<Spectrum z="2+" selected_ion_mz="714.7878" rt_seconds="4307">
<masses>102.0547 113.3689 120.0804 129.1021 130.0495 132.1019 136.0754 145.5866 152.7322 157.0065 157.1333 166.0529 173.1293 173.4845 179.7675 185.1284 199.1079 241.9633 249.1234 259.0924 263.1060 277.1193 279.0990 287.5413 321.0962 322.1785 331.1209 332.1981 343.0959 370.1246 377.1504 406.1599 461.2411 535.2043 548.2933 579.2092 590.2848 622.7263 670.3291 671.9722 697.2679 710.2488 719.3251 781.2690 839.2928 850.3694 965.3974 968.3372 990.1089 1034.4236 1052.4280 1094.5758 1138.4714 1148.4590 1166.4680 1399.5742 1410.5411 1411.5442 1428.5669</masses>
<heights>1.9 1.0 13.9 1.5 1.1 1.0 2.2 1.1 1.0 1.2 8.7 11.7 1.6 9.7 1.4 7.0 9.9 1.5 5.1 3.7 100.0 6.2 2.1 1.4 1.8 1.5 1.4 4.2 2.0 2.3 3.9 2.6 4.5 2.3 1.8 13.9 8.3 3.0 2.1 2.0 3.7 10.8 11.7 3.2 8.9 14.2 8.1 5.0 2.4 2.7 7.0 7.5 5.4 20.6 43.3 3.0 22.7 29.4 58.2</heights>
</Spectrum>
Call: ALFEEEMDSNPM(ox)
How sure: 99%
Formula: C59H89N13O24S2; Mass error: +1.8 ppm; Share of listed intensity explained: 77%; Bond coverage: 10 of 11; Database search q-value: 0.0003; Species: Homo sapiens; Neutral mass: 1427.561 Da; Stretches of unproven order: A1-L2
Fragment ions: 166.05 is y1 | 263.11 is y2 | 377.15 is y3 | 579.21 is y5 | 710.25 is y6 | 839.29 is y7 | 968.34 is y8 | 185.13 is b2 | 332.20 is b3 | 461.24 is b4 | 590.28 is b5 | 719.33 is b6 | 850.37 is b7 | 965.40 is b8 | 1052.43 is b9 | 1166.47 is b10 | 199.11 is y2-64 | 1034.42 is b9-18 | 1148.46 is b10-18 | 157.13 is a2 | 1138.47 is a10 | 1428.57 is precursor | 249.12 is int. FE-28 | 259.09 is int. EE | 277.12 is int. FE | 406.16 is int. FEE | 535.20 is int. FEEE | 102.05 is Imm-E | 120.08 is Imm-F

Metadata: Sample: Homo sapiens. The sample: run type: fraction series; strain: SK-N-MC expressing HLA-A*02:01; material: cells; health: Ewing sarcoma; treatment: untreated; extract: HLA class I peptides (bb7.2 immunoprecipitation); fraction: 3. Protease treatment was omitted before the peptides were measured. Analysis was carried out on Orbitrap Fusion.